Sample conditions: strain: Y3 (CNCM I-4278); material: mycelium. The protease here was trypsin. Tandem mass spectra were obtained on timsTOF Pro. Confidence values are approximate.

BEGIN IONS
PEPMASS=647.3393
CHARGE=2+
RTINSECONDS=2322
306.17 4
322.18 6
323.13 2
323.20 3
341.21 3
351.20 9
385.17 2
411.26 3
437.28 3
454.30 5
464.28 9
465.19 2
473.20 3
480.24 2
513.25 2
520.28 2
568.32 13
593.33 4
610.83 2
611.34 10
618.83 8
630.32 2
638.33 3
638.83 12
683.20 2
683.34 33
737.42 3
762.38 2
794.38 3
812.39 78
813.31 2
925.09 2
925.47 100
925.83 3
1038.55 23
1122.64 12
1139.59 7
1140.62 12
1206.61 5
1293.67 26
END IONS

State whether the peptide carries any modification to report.
No.

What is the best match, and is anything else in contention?
GPTLLEDFVFR
Est. probability: 0.99

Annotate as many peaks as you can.
322.18 -> y2, 351.20 -> b4-H2O, 464.28 -> b5-H2O, 568.32 -> y4, 593.33 -> b6-H2O, 611.34 -> b6, 618.83 -> y10++, 638.33 -> precursor-H2O++, 638.83 -> precursor-NH3++, 683.34 -> y5, 794.38 -> y6-H2O, 812.39 -> y6, 925.47 -> y7, 1038.55 -> y8, 1139.59 -> y9, 1293.67 -> precursor

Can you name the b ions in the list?
b6.

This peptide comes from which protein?
Catalase (PDIGIT_LOCUS8068, A0A9W4UIM9), residues 84 to 94.

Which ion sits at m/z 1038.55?
For m/z 1038.55, the assignment is y8: the last 8 residues (LLEDFVFR), charge 1+.

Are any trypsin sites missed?
No site was missed.